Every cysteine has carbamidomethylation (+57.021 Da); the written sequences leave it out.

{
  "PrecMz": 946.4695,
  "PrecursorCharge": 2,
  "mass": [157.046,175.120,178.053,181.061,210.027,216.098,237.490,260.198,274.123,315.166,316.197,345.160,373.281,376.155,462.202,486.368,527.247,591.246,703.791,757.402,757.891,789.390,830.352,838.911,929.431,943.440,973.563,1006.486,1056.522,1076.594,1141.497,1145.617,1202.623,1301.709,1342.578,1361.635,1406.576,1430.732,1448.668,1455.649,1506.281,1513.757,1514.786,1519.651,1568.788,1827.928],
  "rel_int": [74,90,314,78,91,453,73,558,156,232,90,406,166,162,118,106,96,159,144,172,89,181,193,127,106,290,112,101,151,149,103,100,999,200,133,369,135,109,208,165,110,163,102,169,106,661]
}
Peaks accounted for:
216.098	b_2
260.198	y_2
315.166	b_3
373.281	y_3
376.155	internal VM(ox)E
462.202	b_4
486.368	y_4
527.247	b_5-64
591.246	b_5
703.791	b_13^2
789.390	y_14^2
973.563	y_8
1145.617	y_10
1202.623	y_11
1301.709	y_12
1342.578	b_13-64
1406.576	b_13
1430.732	y_13
1519.651	b_14
Candidates:
#1 SQVM(ox)EVGGDKDDEIILK, probability 99%
Mods: oxidation on M4
Monoisotopic mass: 1890.9245 Da
Matched intensity: 48%
Backbone bonds with an ion: 10 of 16
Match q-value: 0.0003
Taxon: Mus musculus
Precursor neutral mass: 1890.924 Da
Residues the ladder does not order: S1-Q2, G8-D9, K10-E13, L16-K17

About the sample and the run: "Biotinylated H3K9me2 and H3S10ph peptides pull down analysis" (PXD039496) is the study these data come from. The biological source of the sample is Mus musculus. Recorded for this sample: strain: EGFP-SSC cell line; material: spermatogonial stem cell lysate; treatment: H3K9me2 peptide bait; time: 48 h differentiation co-culture; extract: biotin-streptavidin peptide pull-down, on-bead digest. The digestion used trypsin. These spectra were measured on Orbitrap Fusion Lumos. Processing: isotope clusters collapsed and converted to charge 1; other peaks left as measured.